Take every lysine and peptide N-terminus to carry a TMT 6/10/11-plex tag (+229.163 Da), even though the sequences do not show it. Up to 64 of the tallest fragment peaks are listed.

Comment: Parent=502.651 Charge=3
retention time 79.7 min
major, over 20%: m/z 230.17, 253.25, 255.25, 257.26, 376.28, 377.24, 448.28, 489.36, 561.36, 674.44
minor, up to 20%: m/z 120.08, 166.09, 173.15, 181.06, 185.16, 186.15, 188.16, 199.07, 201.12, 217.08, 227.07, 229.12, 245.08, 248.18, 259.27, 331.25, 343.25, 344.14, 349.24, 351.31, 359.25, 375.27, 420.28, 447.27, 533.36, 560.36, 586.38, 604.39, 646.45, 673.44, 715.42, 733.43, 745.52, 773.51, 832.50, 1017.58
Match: FALLVEDLK
Reliability: 99%
Modifications: only the fixed ones; Molecular formula: C66[13C]8H122N12[15N]2O18; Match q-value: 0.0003; Order not fixed by the main ion series: none
Fragment ions: y1 376.28 | y2 489.36 | y3 604.39 | y4 733.43 | y5 832.50 | b1 377.24 | b2 448.28 | b3 561.36 | b4 674.44 | b5 773.51 | b7 1017.58 | y1-NH3 359.25 | y3-H2O 586.38 | y4-H2O 715.42 | a1 349.24 | a2 420.28 | a3 533.36 | a4 646.45 | a5 745.52 | internal VE-CO 201.12 | internal ED-CO 217.08 | internal ED-H2O 227.07 | internal VE 229.12 | internal ED 245.08 | internal VED 344.14 | imm F 120.08 | intact tag 230.17

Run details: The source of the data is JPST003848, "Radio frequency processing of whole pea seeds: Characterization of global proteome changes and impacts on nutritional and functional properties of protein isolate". Species sampled: Lathyrus oleraceus subsp. oleraceus. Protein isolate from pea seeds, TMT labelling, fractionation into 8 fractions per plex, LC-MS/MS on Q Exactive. Experimental condition: material: seed protein isolate. Digestion enzyme: trypsin. The peptides were measured on Q Exactive.